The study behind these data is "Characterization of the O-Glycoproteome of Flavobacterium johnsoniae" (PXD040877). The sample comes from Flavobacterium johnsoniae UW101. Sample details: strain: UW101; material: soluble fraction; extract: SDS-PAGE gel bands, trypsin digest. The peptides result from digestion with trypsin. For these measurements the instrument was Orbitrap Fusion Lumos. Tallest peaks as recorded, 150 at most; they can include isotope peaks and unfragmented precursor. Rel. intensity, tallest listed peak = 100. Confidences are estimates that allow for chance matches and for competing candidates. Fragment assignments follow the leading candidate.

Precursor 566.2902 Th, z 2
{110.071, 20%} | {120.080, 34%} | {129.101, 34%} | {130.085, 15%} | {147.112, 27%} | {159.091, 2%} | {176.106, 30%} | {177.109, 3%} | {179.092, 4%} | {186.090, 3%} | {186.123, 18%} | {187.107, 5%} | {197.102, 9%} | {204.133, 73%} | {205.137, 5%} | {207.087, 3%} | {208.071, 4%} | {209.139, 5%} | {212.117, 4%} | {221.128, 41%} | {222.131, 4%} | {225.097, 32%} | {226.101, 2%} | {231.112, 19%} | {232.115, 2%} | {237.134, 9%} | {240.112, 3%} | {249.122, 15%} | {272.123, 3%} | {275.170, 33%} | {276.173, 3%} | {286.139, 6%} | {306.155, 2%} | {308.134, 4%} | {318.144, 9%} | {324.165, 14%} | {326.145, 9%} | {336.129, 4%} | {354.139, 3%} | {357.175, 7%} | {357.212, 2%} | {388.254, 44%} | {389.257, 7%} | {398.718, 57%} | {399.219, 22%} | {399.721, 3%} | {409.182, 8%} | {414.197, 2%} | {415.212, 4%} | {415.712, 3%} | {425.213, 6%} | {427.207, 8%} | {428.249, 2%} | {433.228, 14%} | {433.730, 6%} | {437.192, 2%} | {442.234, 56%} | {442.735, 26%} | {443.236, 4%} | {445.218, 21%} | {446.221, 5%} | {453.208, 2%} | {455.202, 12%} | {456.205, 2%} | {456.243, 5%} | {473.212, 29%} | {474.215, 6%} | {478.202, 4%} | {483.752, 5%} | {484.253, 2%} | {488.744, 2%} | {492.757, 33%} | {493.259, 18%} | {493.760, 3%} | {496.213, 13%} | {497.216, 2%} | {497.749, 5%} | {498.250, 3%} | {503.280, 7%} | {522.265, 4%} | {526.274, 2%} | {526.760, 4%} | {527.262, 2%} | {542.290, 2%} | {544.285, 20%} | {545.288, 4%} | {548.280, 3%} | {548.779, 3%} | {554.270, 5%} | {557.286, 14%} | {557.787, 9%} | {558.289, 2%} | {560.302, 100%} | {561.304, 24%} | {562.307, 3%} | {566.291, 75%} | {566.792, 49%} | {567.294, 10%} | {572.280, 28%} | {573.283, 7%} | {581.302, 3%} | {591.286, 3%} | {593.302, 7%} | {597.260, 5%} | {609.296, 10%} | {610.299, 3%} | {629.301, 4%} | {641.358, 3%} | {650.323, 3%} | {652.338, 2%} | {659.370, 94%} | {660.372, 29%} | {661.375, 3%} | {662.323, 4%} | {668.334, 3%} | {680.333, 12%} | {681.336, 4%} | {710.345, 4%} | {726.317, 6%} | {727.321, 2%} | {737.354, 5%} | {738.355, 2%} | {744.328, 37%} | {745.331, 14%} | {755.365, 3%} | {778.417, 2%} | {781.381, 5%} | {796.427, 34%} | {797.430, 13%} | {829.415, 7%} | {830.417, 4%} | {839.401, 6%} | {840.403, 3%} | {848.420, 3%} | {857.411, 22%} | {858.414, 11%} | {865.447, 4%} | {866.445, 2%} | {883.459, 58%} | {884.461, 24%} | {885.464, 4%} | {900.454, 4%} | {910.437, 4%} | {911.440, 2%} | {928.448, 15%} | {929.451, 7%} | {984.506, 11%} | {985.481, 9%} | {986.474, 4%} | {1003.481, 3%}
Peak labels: 147.11 y_1 +K, 204.13 y_2 +G, 275.17 y_3 +A, 388.25 y_4 +L, 503.28 y_5 +D, 560.30 y_6 +G, 659.37 y_7 +V, 796.43 y_8 +H, 398.72 y_8²⁺, 883.46 y_9 +S, 442.23 y_9²⁺, 984.51 y_10 +T, 492.76 y_10²⁺, 249.12 b_2 +FT, 473.21 b_4 +SH, 572.28 b_5 +V, 629.30 b_6 +G, 744.33 b_7 +D, 857.41 b_8 +L, 928.45 b_9 +A, 129.10 y_1-H2O, 130.09 y_1-NH3, 186.12 y_2-H2O, 187.11 y_2-NH3, 542.29 y_6-H2O, 641.36 y_7-H2O, 778.42 y_8-H2O, 865.45 y_9-H2O, 433.23 y_9-H2O²⁺, 483.75 y_10-H2O²⁺, 231.11 b_2-H2O, 318.14 b_3-H2O, 455.20 b_4-H2O, 554.27 b_5-H2O, 726.32 b_7-H2O, 839.40 b_8-H2O, 910.44 b_9-H2O, 221.13 a_2, 445.22 a_4, 544.29 a_5, 829.42 a_8, 900.45 a_9, 557.29 p-H2O²⁺, 566.29 p²⁺, 197.10 internal SH-CO, 207.09 internal SH-H2O, 209.14 internal HV-CO, 225.10 internal SH, 237.13 internal HV, 272.12 internal VGD, 286.14 internal GDL, 306.16 internal SHV-H2O, 308.13 internal TSH-H2O, 324.17 internal SHV, 326.15 internal TSH, 357.18 internal GDLA, 409.18 internal HVGD, 425.21 internal TSHV, 110.07 immonium H, 120.08 immonium F, 205.14 y_2 M+1, 222.13 a_2 M+1, 226.10 internal SH M+1, 232.12 b_2-H2O M+1, 276.17 y_3 M+1, 389.26 y_4 M+1, 399.22 y_8²⁺ M+1, 399.72 y_8²⁺ M+2, 433.73 y_9-H2O²⁺ M+1, 442.74 y_9²⁺ M+1, 443.24 y_9²⁺ M+2, 446.22 a_4 M+1, 456.21 b_4-H2O M+1, 474.22 b_4 M+1, 484.25 y_10-H2O²⁺ M+1, 493.26 y_10²⁺ M+1, 493.76 y_10²⁺ M+2, 545.29 a_5 M+1, 557.79 p-H2O²⁺ M+1, 558.29 p-H2O²⁺ M+2, 561.30 y_6 M+1, 562.31 y_6 M+2, 566.79 p²⁺ M+1, 567.29 p²⁺ M+2, 573.28 b_5 M+1, 660.37 y_7 M+1, 661.38 y_7 M+2, 727.32 b_7-H2O M+1, 745.33 b_7 M+1, 797.43 y_8 M+1, 830.42 a_8 M+1, 840.40 b_8-H2O M+1, 858.41 b_8 M+1, 866.45 y_9-H2O M+1, 884.46 y_9 M+1, 885.46 y_9 M+2, 911.44 b_9-H2O M+1, 929.45 b_9 M+1
Possible peptides: {"FTSHVGDLAGK": 0.99}
Mods: none; Chemical formula: C50H78N14O16; Calculated mass: 1130.5720 Da; Precursor error: -5.5 ppm; Bond coverage: 10 of 10; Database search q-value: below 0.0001; Source protein: Isoleucine--tRNA ligase (ileS, A5FM29); Protein positions: 402-412; Residues the ladder does not order: none